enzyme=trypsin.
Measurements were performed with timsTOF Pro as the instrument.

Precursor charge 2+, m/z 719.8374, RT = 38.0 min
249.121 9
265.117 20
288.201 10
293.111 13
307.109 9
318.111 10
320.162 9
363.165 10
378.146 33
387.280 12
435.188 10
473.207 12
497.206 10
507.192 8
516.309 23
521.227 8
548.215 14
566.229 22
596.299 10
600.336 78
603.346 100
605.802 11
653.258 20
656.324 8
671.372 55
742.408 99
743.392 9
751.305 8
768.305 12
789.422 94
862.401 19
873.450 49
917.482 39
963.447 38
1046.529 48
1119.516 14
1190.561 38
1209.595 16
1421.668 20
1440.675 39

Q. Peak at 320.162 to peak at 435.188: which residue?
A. The two peaks differ by 115.026; this matches aspartate (D), residue mass 115.027.

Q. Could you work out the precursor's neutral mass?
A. It comes to 1437.660 Da, via (m/z − 1.00728) × 2.

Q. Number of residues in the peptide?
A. Its length is 14 residues.

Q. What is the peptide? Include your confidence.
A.
* TFADMMAAPDGALK (0.99)

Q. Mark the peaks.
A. 249.12 (b2) | 318.11 (int. ADM) | 320.16 (b3) | 435.19 (b4) | 548.22 (b5-H2O) | 566.23 (b5) | 600.34 (y6) | 671.37 (y7) | 742.41 (y8) | 768.31 (b7) | 873.45 (y9) | 1119.52 (y11) | 1190.56 (y12)

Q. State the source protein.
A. Carboxypeptidase Q (CCNA_02627, A0A0H3CB13), residues 134 to 147.

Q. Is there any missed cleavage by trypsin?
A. It has none.

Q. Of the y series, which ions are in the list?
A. y6, y7, y8, y9, y11 and y12.

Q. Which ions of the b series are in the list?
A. b2, b3, b4, b5 and b7.